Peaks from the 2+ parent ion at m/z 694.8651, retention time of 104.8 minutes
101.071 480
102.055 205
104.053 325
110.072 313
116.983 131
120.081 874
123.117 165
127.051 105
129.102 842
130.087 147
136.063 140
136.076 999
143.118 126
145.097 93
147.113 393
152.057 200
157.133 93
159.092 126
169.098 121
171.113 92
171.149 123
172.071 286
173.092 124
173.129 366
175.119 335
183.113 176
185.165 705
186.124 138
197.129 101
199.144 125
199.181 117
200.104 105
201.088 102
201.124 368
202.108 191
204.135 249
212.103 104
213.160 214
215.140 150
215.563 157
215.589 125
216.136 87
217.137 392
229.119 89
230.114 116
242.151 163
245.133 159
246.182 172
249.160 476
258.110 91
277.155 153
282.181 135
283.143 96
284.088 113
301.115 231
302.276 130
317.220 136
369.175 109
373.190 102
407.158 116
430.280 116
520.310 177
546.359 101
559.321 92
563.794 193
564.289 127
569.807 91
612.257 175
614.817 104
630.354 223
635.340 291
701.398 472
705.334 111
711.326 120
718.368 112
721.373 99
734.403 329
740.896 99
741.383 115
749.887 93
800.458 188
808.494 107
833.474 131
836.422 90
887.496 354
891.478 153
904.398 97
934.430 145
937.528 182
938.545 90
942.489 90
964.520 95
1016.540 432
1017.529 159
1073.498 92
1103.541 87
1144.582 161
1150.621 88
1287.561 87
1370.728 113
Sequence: MLQESVAAELAAR
ID confidence: 99%
PTMs: none | Chemical formula: C58H101N17O20S | Calculated monoisotopic mass: 1387.7129 Da | Precursor mass error: +1.9 ppm | Share of listed intensity explained: 22% | Bond coverage: 9 of 12 | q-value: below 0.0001
Interpreted peaks: 101.07 = immonium Q | 701.40 = y7 | 1016.54 = y10 | 217.14 = a2 | 887.50 = y9 | 175.12 = y1 | 104.05 = immonium M | 630.35 = y6 | 102.06 = immonium E | 563.79 = y11-H2O++ | 800.46 = y8 | 1144.58 = y11 | 245.13 = b2 | 564.29 = y11-NH3++ | 430.28 = y4 | 373.19 = b3 | 559.32 = y5
Probably co-isolated: GNELTAQGYNVEYVTIGKK/3 at m/z 695.36, with 147.11 = y1 | 172.07 = b2 | 301.12 = b3 | 546.36 = y5 | 808.49 = y7 | 934.43 = b9 | 1370.73 = y12

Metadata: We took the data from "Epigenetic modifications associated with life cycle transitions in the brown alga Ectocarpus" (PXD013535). Sample origin: Ectocarpus siliculosus. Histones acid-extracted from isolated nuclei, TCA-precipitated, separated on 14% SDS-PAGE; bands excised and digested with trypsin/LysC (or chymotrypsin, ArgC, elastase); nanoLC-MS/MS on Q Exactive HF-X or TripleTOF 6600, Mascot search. Cleaved with trypsin. Instrument: Q Exactive HF-X, HCD.